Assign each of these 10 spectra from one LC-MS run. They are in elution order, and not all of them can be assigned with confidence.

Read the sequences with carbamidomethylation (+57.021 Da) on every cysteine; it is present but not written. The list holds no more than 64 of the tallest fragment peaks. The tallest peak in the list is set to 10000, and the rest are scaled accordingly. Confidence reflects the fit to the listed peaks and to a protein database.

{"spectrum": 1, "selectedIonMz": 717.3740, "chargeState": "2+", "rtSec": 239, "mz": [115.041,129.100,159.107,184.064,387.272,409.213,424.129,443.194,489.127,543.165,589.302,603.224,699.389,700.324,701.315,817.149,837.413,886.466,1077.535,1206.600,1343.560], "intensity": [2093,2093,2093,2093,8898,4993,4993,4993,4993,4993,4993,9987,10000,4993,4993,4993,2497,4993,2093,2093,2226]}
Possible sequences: unknown
Neutral mass: 1432.733 Da

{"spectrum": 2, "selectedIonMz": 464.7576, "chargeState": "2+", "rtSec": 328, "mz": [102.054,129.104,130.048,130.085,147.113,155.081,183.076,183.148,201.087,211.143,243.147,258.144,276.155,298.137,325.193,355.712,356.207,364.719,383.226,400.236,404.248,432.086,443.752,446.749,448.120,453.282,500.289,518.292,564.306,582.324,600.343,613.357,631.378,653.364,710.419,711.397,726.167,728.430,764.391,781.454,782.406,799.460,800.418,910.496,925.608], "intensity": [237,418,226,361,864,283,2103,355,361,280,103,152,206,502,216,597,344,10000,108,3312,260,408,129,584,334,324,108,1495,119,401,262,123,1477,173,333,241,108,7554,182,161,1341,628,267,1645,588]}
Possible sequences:
- (+42.01)-SAPINKEK [high, 98%]
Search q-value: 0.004
Neutral mass: 927.501 Da
Peak identities:
- 147.113: y1
- 276.155: y2
- 404.248: y3
- 518.292: y4
- 631.378: y5
- 728.430: y6
- 364.719: y6(2+)
- 799.460: y7
- 400.236: y7(2+)
- 130.048: b1
- 201.087: b2
- 298.137: b3
- 653.364: b6
- 782.406: b7
- 129.104: y1-H2O
- 130.085: y1-NH3
- 258.144: y2-H2O
- 500.289: y4-H2O
- 613.357: y5-H2O
- 710.419: y6-H2O
- 711.397: y6-NH3
- 355.712: y6-H2O(2+)
- 356.207: y6-NH3(2+)
- 781.454: y7-H2O
- 183.076: b2-H2O
- 764.391: b7-H2O
- 102.054: a1
- 183.148: int. PI-CO
- 211.143: int. PI
- 243.147: int. NK
- 453.282: int. PINK
- 582.324: int. PINKE

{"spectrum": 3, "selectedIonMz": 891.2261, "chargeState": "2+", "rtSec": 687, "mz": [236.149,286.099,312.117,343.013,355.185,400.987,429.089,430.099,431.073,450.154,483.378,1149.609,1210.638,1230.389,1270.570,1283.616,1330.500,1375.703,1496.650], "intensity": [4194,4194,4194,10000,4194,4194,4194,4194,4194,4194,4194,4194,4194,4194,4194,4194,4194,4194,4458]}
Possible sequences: none found
Neutral mass: 1780.438 Da

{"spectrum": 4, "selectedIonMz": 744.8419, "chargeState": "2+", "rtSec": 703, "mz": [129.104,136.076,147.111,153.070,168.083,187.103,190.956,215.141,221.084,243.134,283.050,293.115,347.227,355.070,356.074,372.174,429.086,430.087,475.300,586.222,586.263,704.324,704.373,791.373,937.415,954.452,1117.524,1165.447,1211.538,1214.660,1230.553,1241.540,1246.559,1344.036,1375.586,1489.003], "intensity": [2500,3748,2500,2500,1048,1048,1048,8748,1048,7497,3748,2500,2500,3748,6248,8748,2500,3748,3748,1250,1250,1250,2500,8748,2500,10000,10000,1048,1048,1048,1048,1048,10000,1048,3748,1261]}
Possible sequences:
- IEEYYSNDQVTK [fairly high, 85%]
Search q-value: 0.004
Neutral mass: 1487.669 Da
Peak identities:
- 147.111: y1
- 347.227: y3
- 954.452: y8
- 1117.524: y9
- 1246.559: y10
- 1375.586: y11
- 243.134: b2
- 372.174: b3
- 1241.540: b10
- 937.415: y8-NH3
- 215.141: a2
- 293.115: int. EY
- 136.076: imm Y

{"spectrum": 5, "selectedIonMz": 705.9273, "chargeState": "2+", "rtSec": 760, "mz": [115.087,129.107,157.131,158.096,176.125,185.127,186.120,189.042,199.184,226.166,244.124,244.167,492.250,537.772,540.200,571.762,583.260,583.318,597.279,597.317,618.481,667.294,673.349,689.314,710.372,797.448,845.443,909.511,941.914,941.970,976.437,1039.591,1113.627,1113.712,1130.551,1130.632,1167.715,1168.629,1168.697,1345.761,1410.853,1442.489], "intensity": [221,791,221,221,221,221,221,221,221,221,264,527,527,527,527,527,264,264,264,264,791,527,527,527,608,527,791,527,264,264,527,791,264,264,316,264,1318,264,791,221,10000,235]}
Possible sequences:
- ALISHFKELKPK [low, 45%]
Neutral mass: 1409.840 Da
Peak identities:
- 244.167: y2
- 1113.627: y9
- 185.127: b2
- 1039.591: b9
- 157.131: a2
- 1410.853: prec

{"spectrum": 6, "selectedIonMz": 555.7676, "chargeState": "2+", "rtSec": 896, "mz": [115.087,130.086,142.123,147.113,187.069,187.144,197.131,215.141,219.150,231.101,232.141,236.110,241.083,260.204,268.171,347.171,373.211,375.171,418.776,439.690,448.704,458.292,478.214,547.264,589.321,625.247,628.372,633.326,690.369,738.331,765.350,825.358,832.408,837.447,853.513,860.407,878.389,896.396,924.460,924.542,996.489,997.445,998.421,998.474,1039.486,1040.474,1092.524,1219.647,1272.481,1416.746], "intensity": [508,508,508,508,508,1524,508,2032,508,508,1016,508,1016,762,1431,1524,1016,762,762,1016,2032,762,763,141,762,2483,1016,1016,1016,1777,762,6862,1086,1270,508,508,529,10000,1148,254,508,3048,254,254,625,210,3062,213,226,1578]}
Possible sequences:
- ADSFTEAELK [fairly high, 90%]
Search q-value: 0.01
Neutral mass: 1109.521 Da
Peak identities:
- 147.113: y1
- 589.321: y5
- 690.369: y6
- 837.447: y7
- 924.460: y8
- 1039.486: y9
- 187.069: b2
- 130.086: y1-NH3
- 547.264: prec-NH3(2+)

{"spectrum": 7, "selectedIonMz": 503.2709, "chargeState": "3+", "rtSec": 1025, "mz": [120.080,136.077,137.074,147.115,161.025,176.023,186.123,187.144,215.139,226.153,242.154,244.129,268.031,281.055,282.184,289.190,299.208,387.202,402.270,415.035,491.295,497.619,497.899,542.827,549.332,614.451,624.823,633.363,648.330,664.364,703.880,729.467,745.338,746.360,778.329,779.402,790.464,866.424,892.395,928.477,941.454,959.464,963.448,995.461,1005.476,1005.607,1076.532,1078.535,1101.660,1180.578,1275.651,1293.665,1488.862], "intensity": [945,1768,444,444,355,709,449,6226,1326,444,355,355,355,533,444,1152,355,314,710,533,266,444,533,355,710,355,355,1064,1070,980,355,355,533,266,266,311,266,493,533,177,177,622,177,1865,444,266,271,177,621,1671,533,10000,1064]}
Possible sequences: unassigned
Neutral mass: 1506.791 Da

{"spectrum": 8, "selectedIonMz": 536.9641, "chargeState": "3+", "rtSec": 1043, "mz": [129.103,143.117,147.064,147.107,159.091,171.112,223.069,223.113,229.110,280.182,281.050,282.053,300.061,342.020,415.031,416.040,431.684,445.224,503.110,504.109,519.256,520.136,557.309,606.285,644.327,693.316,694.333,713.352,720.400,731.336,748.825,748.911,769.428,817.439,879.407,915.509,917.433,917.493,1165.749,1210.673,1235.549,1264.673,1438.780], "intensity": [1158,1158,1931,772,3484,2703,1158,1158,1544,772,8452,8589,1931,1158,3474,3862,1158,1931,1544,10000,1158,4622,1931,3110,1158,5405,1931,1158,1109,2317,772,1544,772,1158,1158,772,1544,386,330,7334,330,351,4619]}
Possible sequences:
- AVLDPPKADDEVVIK [very low, 35%]
Neutral mass: 1607.870 Da
Peak identities:
- 817.439: y7
- 557.309: y10(2+)
- 1210.673: y11
- 1438.780: y13
- 769.428: y14(2+)
- 171.112: b2
- 129.103: y1-H2O
- 143.117: a2

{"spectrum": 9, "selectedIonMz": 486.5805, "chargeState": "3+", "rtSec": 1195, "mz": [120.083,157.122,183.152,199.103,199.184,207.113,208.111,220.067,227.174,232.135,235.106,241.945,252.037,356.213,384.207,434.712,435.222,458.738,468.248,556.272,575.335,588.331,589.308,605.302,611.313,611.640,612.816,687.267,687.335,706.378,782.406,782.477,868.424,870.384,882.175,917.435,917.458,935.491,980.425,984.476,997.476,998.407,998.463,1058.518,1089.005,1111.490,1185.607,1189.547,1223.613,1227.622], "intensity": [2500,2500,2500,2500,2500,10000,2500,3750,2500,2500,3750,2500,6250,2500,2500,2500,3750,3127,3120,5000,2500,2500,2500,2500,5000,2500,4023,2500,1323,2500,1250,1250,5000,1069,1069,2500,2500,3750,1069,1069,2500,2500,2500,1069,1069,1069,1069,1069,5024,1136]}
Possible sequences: unknown
Neutral mass: 1456.720 Da

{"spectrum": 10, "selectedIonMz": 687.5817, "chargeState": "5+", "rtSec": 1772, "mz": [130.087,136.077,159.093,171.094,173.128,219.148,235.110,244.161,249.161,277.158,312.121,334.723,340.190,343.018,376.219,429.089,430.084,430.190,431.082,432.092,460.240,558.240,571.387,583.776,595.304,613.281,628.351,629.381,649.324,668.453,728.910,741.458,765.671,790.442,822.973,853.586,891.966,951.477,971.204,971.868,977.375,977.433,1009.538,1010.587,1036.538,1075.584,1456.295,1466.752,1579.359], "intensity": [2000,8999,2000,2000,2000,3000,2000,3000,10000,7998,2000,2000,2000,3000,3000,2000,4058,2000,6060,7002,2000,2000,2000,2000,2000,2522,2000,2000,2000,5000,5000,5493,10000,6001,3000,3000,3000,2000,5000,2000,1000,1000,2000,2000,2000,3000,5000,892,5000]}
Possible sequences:
- YIVFPVHREDVLSAWSGIRPLVRDPSTVPK [very low, 30%]
Neutral mass: 3432.872 Da
Peak identities:
- 244.161: y2
- 1456.295: y26(2+)
- 971.204: y26(3+)
- 1579.359: y28(2+)
- 277.158: b2
- 376.219: b3
- 130.087: y1-NH3
- 249.161: a2
- 136.077: imm Y
- 159.093: imm W

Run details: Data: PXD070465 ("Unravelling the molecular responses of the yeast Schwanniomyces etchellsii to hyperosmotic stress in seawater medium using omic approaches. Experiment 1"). Recorded for this sample: organism: Schwanniomyces etchellsii; strain: CECT 11406; material: yeast cells. Cleavage enzyme: trypsin. Run on TripleTOF 6600+.